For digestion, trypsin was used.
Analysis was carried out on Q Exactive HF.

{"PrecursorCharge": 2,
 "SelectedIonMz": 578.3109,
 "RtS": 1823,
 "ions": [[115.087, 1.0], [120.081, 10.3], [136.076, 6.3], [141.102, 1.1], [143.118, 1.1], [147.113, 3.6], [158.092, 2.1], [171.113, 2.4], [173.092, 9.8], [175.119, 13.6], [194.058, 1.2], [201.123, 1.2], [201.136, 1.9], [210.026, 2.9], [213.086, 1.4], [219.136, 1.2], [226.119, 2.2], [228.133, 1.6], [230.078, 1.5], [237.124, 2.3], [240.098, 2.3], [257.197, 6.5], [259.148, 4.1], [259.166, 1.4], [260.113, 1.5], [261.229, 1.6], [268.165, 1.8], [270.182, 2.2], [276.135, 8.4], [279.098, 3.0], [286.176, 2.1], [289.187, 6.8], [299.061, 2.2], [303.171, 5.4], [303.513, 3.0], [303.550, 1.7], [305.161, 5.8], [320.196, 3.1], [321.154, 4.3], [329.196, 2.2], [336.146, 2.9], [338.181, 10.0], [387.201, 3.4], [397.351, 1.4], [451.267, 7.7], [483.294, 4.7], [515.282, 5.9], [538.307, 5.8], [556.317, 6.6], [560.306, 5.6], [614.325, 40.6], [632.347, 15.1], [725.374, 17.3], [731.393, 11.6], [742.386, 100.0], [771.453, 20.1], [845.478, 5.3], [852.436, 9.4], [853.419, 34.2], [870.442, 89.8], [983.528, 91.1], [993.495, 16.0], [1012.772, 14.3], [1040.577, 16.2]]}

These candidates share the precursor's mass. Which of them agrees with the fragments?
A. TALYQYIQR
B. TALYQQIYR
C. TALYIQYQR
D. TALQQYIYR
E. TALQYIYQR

Best fit: D

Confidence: 0.99
What each peak is:
742.386 → y5
983.528 → y7
870.442 → y6
614.325 → y4
853.419 → y6-NH3
175.119 → y1
338.181 → y2
173.092 → b2
451.267 → y3
136.076 → Imm-Y
321.154 → y2-NH3
158.092 → y1-NH3
286.176 → b3
268.165 → b3-H2O